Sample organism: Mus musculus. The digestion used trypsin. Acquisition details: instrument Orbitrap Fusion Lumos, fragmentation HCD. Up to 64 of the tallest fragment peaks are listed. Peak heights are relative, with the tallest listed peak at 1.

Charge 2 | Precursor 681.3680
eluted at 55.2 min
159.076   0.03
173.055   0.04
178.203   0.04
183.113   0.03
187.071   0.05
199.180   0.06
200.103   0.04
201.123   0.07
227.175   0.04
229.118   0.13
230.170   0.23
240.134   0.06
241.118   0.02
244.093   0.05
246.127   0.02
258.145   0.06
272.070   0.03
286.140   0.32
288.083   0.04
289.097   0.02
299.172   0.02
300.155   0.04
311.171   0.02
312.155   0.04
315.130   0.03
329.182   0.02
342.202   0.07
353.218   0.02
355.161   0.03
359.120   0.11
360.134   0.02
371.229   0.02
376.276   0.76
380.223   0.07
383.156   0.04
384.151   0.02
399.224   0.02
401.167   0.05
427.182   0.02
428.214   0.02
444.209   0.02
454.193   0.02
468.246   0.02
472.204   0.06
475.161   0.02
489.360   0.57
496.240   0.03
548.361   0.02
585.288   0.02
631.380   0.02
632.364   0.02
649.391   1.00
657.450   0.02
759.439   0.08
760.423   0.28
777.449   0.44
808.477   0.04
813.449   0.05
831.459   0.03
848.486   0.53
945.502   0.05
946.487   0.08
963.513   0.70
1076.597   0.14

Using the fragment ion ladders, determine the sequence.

The uncharged mass of the precursor at m/z 681.3680 (2+) is 1360.721 Da.

Take water plus a proton (19.018) as the start and read the y series from the C-terminus:
y1 376.276: +357.258 = K(+229.16)
y2 489.360: +113.084 = L/I
y3 649.391: +160.031 = C(+57.02)
y4 777.449: +128.058 = Q
y5 848.486: +71.037 = A
y6 963.513: +115.027 = D
y7 1076.597: +113.084 = L/I
How far from the last y ion to MH+? 285.13 = a gap (could be E + R, or V + W, in either order)

Series: b; read from: N-terminus; start: a proton (1.007):
b2 173.055: +172.048 = a gap (could be D + G, in either order)
b3 286.140: +113.085 = L/I
b4 399.224: +113.084 = L/I
b 585.288: +186.064 = a gap (could be W, or A + D, or E + G, in either order)

Sequence with mass gaps: [gap 172.048]LLDAQC[Carbamidomethyl]LK[TMT6plex]. Each L may be isoleucine.

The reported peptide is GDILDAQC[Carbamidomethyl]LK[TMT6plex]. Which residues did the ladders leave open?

172.048 = GD (calculated 172.048)
Calculated mass 1360.722 Da; observed 1360.721 Da.

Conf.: confident, 99%
Annotated peaks:
internal DA-CO: 159.076
b2: 173.055
internal DA: 187.071
internal IL-CO: 199.180
internal AQ: 200.103
internal DI-CO: 201.123
internal IL: 227.175
internal DI: 229.118
tag ion: 230.170
a3: 258.145
b3: 286.140
internal QC[Carbamidomethyl]: 289.097
internal LDA: 300.155
internal DAQ: 315.130
internal DIL: 342.202
internal AQC[Carbamidomethyl]: 360.134
a4: 371.229
y1: 376.276
b4: 399.224
internal LDAQ: 428.214
internal DAQC[Carbamidomethyl]: 475.161
y2: 489.360
b5-H2O: 496.240
b6: 585.288
y3-H2O: 631.380
y3-NH3: 632.364
y3: 649.391
y4-H2O: 759.439
y4-NH3: 760.423
y4: 777.449
y5-NH3: 831.459
y5: 848.486
y6-H2O: 945.502
y6-NH3: 946.487
y6: 963.513
y7: 1076.597